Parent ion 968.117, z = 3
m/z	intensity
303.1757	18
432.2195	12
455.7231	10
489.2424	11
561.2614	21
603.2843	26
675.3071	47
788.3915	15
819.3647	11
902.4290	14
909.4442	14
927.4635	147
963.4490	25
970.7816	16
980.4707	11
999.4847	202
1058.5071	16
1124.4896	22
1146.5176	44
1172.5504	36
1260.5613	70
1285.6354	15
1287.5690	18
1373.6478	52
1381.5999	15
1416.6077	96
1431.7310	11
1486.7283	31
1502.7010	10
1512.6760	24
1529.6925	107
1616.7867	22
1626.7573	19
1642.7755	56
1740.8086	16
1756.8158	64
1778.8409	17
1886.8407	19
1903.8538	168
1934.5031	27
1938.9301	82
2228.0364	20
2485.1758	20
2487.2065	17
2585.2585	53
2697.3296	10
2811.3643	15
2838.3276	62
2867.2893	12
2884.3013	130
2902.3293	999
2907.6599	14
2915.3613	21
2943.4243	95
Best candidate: FNK(+58.01)DQQSAFYEILNM(+15.99)PNLNEEQR
Chance of being right: 0.65
Precursor neutral mass: 2901.329 Da
Marked peaks: y2 = 303.18; y3 = 432.22; y4 = 561.26; y5 = 675.31; y6 = 788.39; b6 = 819.36; y7 = 902.43; y15²⁺ = 963.45; y8 = 999.48; b9 = 1124.49; y9 = 1146.52; y10 = 1260.56; b10 = 1287.57; y11 = 1373.65; b11 = 1416.61; y12 = 1486.73; b12-NH3 = 1512.68; b12 = 1529.69; b13 = 1642.78; b14 = 1756.82; y14 = 1778.84; b15-NH3 = 1886.84; b15 = 1903.85; b18 = 2228.04; precursor = 2902.33

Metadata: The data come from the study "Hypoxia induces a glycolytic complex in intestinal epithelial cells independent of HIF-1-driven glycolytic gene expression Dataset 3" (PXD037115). Source organism: Homo sapiens. Sample conditions: strain: Caco-2; material: cells. Proteins were proteolysed with trypsin. The instrument in this experiment was Q Exactive. Fragment peaks have been charge-reduced to 1+ wherever their charge could be determined.